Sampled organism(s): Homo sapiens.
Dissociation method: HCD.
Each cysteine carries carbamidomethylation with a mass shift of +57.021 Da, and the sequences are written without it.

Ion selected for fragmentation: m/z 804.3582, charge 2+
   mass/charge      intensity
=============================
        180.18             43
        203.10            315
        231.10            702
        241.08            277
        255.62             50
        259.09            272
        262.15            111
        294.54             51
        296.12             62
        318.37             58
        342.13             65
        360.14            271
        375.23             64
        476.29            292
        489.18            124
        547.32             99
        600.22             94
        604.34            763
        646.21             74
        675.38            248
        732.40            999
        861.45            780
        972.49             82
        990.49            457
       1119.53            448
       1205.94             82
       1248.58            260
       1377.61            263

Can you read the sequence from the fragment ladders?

With a charge of 2+, the precursor at m/z 804.3582 amounts to 1606.702 Da as a neutral molecule.

The y series is read from the C-terminus and starts from water plus a proton (19.018):
y2 262.15: +243.13 = a mass that would fit D + K, or R + S
y3 375.23: +113.08 = L/I
y4 476.29: +101.06 = T
y5 547.32: +71.03 = A
y6 604.34: +57.02 = G
y7 675.38: +71.04 = A
y8 732.40: +57.02 = G
y9 861.45: +129.05 = E
y10 990.49: +129.04 = E
y11 1119.53: +129.04 = E
y12 1248.58: +129.05 = E
y13 1377.61: +129.03 = E
The gap from the last y ion to the whole peptide (MH+) is 230.10, which corresponds to a mass that would fit E + T, or M + V

b ladder (N-terminus first), start = proton (1.007):
b2 231.10: +230.09 = a mass that would fit E + T, or M + V
b3 360.14: +129.04 = E
b4 489.18: +129.04 = E

So far the sequence reads {230.09}EEEEEGAGATL{243.13}, with masses in place of the unread parts. Mass does not tell L from I, so L stands for either.

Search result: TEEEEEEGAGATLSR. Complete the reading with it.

TE accounts for the 230.09 gap (calc. 230.090).
SR accounts for the 243.13 gap (calc. 243.133).
Whole peptide: calculated 1606.696 Da, measured 1606.702.

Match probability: 99%
Fragment assignments:
262.15  y2+ +SR
375.23  y3+ +L
476.29  y4+ +T
547.32  y5+ +A
604.34  y6+ +G
675.38  y7+ +A
732.40  y8+ +G
861.45  y9+ +E
990.49  y10+ +E
1119.53  y11+ +E
1248.58  y12+ +E
1377.61  y13+ +E
231.10  b2+ +TE
360.14  b3+ +E
489.18  b4+ +E
972.49  y10-H2O+
342.13  b3-H2O+
600.22  b5-H2O+
203.10  a2+
241.08  internal-EE-H2O
259.09  internal-EE